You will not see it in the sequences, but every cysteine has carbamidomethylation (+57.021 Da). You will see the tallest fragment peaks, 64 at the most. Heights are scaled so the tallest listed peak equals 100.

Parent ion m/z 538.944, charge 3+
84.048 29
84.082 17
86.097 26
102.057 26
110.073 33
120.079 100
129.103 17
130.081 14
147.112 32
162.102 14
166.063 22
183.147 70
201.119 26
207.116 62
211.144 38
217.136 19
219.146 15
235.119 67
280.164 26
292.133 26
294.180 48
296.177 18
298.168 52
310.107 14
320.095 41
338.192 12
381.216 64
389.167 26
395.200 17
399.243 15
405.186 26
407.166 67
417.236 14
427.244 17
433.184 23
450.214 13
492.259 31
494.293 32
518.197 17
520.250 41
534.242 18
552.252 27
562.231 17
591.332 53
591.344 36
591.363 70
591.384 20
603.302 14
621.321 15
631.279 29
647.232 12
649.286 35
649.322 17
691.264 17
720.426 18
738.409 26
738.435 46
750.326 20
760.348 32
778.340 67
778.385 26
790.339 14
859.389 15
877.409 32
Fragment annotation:
m/z 84.082: imm(K-NH3)
m/z 86.097: imm(L/I)
m/z 110.073: imm(H)
m/z 120.079: imm(F)
m/z 129.103: y1-H2O
m/z 147.112: y1
m/z 183.147: PI-CO internal
m/z 211.144: PI internal
m/z 235.119: b2
m/z 294.180: y2
m/z 296.177: y5(2+)
m/z 381.216: y3
m/z 407.166: b4
m/z 494.293: y4
m/z 520.250: b5
m/z 552.252: b10-H2O(2+)
m/z 591.344: y5
m/z 631.279: b6-H2O
m/z 649.286: b6
m/z 738.409: y6
m/z 778.340: b7
m/z 859.389: b8-H2O
m/z 877.409: b8
First choice: PHGDLEEVFPISFK
How sure: almost certain, 99%
Modified residues: none
Formula: C76H111N17O22
Explained intensity: 48%
Cleavages seen: 11 of 13
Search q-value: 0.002
Neutral mass: 1613.810 Da
Stretches of unproven order: P1-H2, G3-D4

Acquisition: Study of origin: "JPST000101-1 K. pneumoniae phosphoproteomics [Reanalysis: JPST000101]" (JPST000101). The sample is from Klebsiella pneumoniae. Proteolysis was carried out with trypsin. Recorded on TripleTOF 5600.